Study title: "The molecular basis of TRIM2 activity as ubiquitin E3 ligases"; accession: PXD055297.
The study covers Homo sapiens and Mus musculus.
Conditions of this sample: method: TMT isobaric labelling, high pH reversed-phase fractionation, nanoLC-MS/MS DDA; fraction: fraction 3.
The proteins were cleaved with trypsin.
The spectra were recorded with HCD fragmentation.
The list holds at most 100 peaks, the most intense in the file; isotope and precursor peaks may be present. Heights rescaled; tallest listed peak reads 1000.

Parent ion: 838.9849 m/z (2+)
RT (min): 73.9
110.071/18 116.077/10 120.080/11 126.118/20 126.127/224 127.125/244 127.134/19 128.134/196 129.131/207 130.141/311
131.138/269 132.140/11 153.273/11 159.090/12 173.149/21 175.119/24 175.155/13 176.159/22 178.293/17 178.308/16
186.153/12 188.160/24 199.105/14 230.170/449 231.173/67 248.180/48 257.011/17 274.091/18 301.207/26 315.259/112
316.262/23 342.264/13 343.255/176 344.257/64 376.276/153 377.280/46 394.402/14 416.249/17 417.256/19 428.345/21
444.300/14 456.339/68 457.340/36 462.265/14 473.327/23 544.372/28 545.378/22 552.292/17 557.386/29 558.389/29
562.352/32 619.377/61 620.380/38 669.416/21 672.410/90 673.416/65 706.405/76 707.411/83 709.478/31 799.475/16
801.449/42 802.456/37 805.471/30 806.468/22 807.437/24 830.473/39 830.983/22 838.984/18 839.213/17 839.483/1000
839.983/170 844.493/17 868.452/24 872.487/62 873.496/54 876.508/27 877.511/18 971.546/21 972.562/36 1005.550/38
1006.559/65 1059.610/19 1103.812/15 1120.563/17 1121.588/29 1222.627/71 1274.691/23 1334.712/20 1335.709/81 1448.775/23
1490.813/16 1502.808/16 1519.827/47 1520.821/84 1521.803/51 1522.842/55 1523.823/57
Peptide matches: {"(+229.16)-ILTDEAVSGWK(+229.16)": "very high"}
PTMs: a TMT 6/10/11-plex tag on the N-terminus and a TMT 6/10/11-plex tag on K11; Elemental formula: C71[13C]8H127N15[15N]2O22; Precursor error: +0.1 ppm; Matched intensity: 58%
Fragment annotation:
ion	m/z
y1	376.276
y2	562.352
y3	619.377
y4	706.405
y5	805.471
y6	876.508
y7	1005.550
y8	1120.563
y10	1334.712
b1	343.255
b2	456.339
b3	557.386
b4	672.410
b5	801.449
b6	872.487
b7	971.546
a1	315.259
a2	428.345
a6	844.493
precursor-NH3^2	830.473
precursor^2	838.984
immonium W	159.090
cleaved tag	230.170
reporter	126.118
reporter	126.127
reporter	127.125
reporter	127.134
reporter	128.134
reporter	129.131
reporter	130.141
reporter	131.138
reporter+i	132.140
cleaved tag+i	231.173
a1+i	316.262
b1+i	344.257
y1+i	377.280
b2+i	457.340
y3+i	620.380
b4+i	673.416
b5+i	802.456
y5+i	806.468
b6+i	873.496
y6+i	877.511